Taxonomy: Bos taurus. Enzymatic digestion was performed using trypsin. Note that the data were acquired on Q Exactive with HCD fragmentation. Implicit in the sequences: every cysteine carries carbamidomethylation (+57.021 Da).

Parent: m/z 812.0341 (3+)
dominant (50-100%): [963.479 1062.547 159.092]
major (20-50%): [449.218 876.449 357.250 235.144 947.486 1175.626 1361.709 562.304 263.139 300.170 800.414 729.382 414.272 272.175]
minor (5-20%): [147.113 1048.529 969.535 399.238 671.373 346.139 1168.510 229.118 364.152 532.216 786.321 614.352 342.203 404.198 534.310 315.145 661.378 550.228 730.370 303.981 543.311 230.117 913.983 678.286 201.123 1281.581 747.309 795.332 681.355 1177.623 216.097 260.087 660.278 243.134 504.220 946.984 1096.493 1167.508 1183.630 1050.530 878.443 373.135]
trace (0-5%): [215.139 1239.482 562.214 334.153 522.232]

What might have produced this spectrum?
1. ESFWQSSQSGDFTAFDEQPLK (firm, 99%)

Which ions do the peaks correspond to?
- 159.09: immonium W
- 876.45: y7
- 357.25: y3
- 947.49: y8
- 729.38: y6
- 147.11: y1
- 1048.53: y9
- 346.14: b3-H2O
- 364.15: b3
- 532.22: b4-H2O
- 614.35: y5
- 550.23: b4
- 678.29: b5
- 747.31: b6-H2O
- 260.09: int(SGD)
- 660.28: b5-H2O
- 373.14: int(DEQ)
- 1239.48: b11
- 522.23: a4
Likely co-fragmented peptide: YVWLVYEQEGPLK [z=2] - b2 263.14, y4 414.27, b3 449.22, y5 543.31, b4 562.30, y6 671.37, y7 800.41, y8 963.48, y9 1062.55, y10 1175.63, y11 1361.71